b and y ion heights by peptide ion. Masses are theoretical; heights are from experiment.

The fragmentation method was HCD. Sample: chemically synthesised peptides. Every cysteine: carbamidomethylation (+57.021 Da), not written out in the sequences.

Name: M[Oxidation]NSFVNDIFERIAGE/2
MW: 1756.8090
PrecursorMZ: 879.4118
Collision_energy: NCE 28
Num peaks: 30
148.060 6 y1
205.082 13 y2
262.086 100 b2
276.119 11 y3
349.118 53 b3
389.203 6 y4
496.186 31 b4
545.304 31 y5
595.254 27 b5
674.347 28 y6
685.314 39 b11++
705.357 2 y12++
709.297 6 b6
741.856 23 b12++
777.375 19 b13++
805.885 5 b14++
821.415 75 y7
824.324 10 b7
934.499 29 y8
937.408 6 b8
1049.526 28 y9
1084.477 2 b9
1163.569 89 y10
1213.519 2 b10
1262.638 51 y11
1369.620 4 b11
1409.706 30 y12
1482.705 3 b12
1496.738 21 y13
1610.781 2 y14

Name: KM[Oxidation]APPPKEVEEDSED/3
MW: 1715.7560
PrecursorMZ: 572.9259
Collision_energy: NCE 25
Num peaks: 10
134.045 75 y1
263.087 8 y2
350.119 4 y3
444.228 8 b4
497.773 8 b9++
562.294 12 b10++
626.816 17 b11++
684.329 58 b12++
727.845 67 b13++
792.367 100 b14++

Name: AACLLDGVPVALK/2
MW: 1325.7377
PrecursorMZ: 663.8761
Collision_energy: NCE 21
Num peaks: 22
143.081 3 b2
147.113 11 y1
260.197 8 y2
303.112 55 b3
331.234 14 y3
416.196 45 b4
527.355 67 y5
529.280 46 b5
592.839 67 y11++
626.424 7 y6
628.358 4 y12++
644.307 22 b6
683.445 48 y7
701.329 5 b7
798.472 100 y8
800.397 38 b8
911.556 88 y9
996.518 6 b10
1024.640 30 y10
1067.555 5 b11
1180.639 6 b12
1184.671 3 y11

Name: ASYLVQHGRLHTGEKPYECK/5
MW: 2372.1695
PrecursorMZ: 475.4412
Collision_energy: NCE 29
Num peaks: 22
147.113 36 y1
159.076 44 b2
307.143 51 y2
348.655 39 y5++
412.702 6 y6++
436.186 6 y3
525.596 21 y13+++
556.258 13 y9++
571.283 65 y14+++
599.249 21 y4
613.969 44 y15+++
646.992 100 y16+++
684.686 87 y17+++
696.302 56 y5
739.041 8 y18+++
759.380 9 y12++
787.891 21 y13++
824.397 6 y6
856.431 32 b8
920.450 9 y15++
1010.461 6 y8
1111.509 8 y9

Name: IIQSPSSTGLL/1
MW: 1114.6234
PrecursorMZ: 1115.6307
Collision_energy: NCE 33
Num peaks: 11
227.175 13 b2
355.234 23 b3
442.266 16 b4
490.287 5 y5
626.351 5 b6
674.372 100 y7
713.383 5 b7
761.404 27 y8
814.430 5 b8
871.452 22 b9
984.536 7 b10

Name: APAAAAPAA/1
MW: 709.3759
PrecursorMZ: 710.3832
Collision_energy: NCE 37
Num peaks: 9
161.092 4 y2
169.097 64 b2
240.134 93 b3
258.145 51 y3
311.171 100 b4
329.182 11 y4
382.208 90 b5
453.246 18 b6
550.298 2 b7

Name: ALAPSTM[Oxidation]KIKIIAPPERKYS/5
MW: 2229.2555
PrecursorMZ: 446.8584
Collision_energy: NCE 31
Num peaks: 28
106.050 12 y1
185.128 43 b2
256.166 5 b3
269.113 3 y2
277.158 4 y4++
390.206 8 y6++
434.591 3 y11+++
438.732 100 y7++
472.285 2 y12+++
474.251 21 y8++
529.307 3 b10++
530.793 10 y9++
553.309 3 y4
563.996 3 y14+++
585.849 3 b11++
587.335 10 y10++
597.678 9 y15+++
626.689 26 y16+++
651.382 7 y11++
659.040 10 y17+++
682.352 4 y5
707.924 3 y12++
771.972 2 y13++
779.405 35 y6
876.457 45 y7
947.495 13 y8
1060.579 5 y9
1173.663 1 y10

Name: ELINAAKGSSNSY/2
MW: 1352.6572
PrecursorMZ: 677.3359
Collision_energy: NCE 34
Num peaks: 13
182.081 56 y1
243.134 100 b2
269.113 34 y2
356.218 7 b3
383.156 3 y3
541.298 6 b5
614.242 5 y6
742.337 29 y7
813.374 30 y8
884.411 20 y9
998.454 42 y10
1085.559 4 b11
1111.538 10 y11

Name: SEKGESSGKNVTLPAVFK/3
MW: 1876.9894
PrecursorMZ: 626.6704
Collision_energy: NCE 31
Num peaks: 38
147.113 36 y1
197.128 1 y3++
217.082 25 b2
281.173 6 y5++
294.181 66 y2
337.715 1 y6++
345.177 6 b3
393.250 16 y3
402.198 12 b4
445.714 9 b9++
464.287 8 y4
502.736 33 b10++
531.241 18 b5
552.270 22 b11++
558.842 4 y10++
561.340 100 y5
587.353 3 y11++
602.794 7 b12++
618.273 7 b6
630.869 3 y12++
659.336 14 b13++
674.424 26 y6
705.305 6 b7
707.862 2 b14++
738.906 5 y14++
743.381 15 b15++
762.326 8 b8
767.417 40 y15++
775.471 78 y7
792.915 7 b16++
831.465 27 y16++
866.449 2 b17++
874.540 25 y8
890.421 17 b9
988.583 22 y9
1004.464 3 b10
1103.533 1 b11
1317.664 3 b13

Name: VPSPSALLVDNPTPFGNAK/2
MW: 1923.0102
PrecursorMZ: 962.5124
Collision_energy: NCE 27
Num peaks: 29
147.113 16 y1
197.128 24 b2
218.150 8 y2
284.160 25 b3
332.193 6 y3
381.213 5 b4
389.214 17 y4
539.282 22 b6
633.336 96 y6
652.366 41 b7
734.383 7 y7
765.451 69 b8
820.936 100 y16++
831.436 77 y8
864.519 38 b9
912.978 85 y18++
945.479 78 y9
979.546 54 b10
1060.506 91 y10
1093.589 24 b11
1159.574 90 y11
1272.658 78 y12
1291.689 26 b13
1385.742 45 y13
1456.779 18 y14
1535.810 8 b15
1543.812 8 y15
1640.864 23 y16
1727.896 31 y17

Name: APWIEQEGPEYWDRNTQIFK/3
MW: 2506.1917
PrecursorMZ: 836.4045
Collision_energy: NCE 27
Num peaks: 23
147.113 8 y1
169.097 25 b2
294.181 15 y2
355.176 42 b3
407.265 4 y3
453.761 4 y7++
468.261 13 b4
597.303 12 b5
685.846 6 y10++
725.362 6 b6
798.894 10 y12++
827.405 54 y13++
854.404 6 b7
891.926 25 y14++
906.516 4 y7
911.426 2 b8
955.955 29 y15++
1020.477 100 y16++
1050.974 6 b17++
1077.019 56 y17++
1107.516 2 b18++
1170.058 50 y18++
1181.050 2 b19++

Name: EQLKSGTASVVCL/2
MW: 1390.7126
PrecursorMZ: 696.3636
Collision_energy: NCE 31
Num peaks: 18
132.102 4 y1
258.108 8 b2
292.133 100 y2
371.193 4 b3
391.201 14 y3
451.733 6 b9++
499.287 2 b4
501.267 6 b10++
550.801 2 b11++
586.320 2 b5
630.816 2 b12++
643.341 2 b6
815.426 4 b8
902.458 10 b9
1001.526 20 b10
1021.535 4 y10
1100.595 22 b11
1134.619 3 y11

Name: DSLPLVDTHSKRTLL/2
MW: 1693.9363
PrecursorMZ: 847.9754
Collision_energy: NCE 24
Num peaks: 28
203.066 2 b2
316.150 3 b3
413.203 4 b4
478.288 1 y8++
502.335 5 y4
526.287 4 b5
535.801 1 y9++
585.336 4 y10++
625.356 5 b6
630.430 3 y5
675.362 5 b12++
690.404 100 y12++
717.462 6 y6
725.886 4 b13++
740.383 3 b7
746.946 11 y13++
782.428 27 b14++
790.462 35 y14++
841.430 2 b8
854.521 6 y7
955.568 14 y8
978.489 2 b9
1065.521 1 b10
1070.595 15 y9
1169.664 6 y10
1193.616 2 b11
1282.748 3 y11
1379.801 15 y12

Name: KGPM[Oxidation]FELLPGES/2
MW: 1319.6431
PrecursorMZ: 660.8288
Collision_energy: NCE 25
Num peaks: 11
235.092 2 y2
292.114 2 y3
389.167 89 y4
466.749 2 b8++
502.251 3 y5
515.276 1 b9++
608.308 2 b11++
706.323 1 b6
819.407 6 b7
932.491 100 b8
1086.565 3 b10